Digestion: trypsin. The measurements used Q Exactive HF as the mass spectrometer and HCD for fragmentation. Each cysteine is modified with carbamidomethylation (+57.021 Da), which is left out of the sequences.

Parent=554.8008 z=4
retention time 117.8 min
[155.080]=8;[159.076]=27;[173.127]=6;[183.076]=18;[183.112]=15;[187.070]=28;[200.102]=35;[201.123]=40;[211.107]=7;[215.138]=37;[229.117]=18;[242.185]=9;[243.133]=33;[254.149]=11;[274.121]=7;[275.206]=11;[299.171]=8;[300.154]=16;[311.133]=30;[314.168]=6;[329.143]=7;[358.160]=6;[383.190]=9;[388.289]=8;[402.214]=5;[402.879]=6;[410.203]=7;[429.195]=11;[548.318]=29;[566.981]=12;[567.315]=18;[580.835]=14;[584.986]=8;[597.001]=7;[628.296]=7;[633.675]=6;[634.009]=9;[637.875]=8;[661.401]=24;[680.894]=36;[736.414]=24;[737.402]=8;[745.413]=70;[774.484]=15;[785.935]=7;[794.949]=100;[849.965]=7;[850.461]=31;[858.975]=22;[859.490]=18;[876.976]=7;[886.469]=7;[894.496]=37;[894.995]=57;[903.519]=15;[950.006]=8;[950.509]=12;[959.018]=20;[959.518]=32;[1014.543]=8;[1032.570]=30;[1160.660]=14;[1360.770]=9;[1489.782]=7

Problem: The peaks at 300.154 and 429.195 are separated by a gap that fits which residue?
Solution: The gap equals 129.041 and corresponds to glutamate (E), which has a residue mass of 129.043.

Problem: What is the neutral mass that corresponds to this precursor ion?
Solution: The m/z less the proton mass (1.00728), all multiplied by 4, is 2215.174 Da.

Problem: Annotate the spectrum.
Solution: {"159.076": "a2", "173.127": "SL-28 internal", "183.112": "SL-18 internal", "187.070": "b2", "200.102": "AQ internal", "201.123": "SL internal", "215.138": "LE-28 internal", "229.117": "DL internal", "242.185": "LK internal", "243.133": "LE internal", "274.121": "LC internal", "275.206": "y2", "299.171": "AQV internal", "300.154": "b3", "311.133": "EAQ-18 internal", "314.168": "LEA internal", "329.143": "EAQ internal", "358.160": "DLE internal", "388.289": "y3", "402.214": "CLK internal", "429.195": "b4", "548.318": "y4", "580.835": "y9^2", "628.296": "b6", "661.401": "y5", "680.894": "y11^2", "736.414": "y12-18^2", "745.413": "y12^2", "774.484": "y6", "785.935": "y13-18^2", "794.949": "y13^2", "849.965": "y14-18^2", "850.461": "y14-17^2", "858.975": "y14^2", "894.496": "y15^2", "894.995": "y15^2 iso1", "903.519": "y7", "950.006": "y16-18^2", "950.509": "y16-17^2", "959.018": "y16^2", "959.518": "y16^2 iso1", "1032.570": "y8", "1160.660": "y9", "1360.770": "y11"}

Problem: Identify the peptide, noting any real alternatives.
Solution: {"ADLEAQVESLKEELLCLKK": 0.99}

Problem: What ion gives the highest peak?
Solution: At m/z 794.949 the ion is y13^2, which denotes the last 13 residues (VESLKEELLCLKK), charge 2+.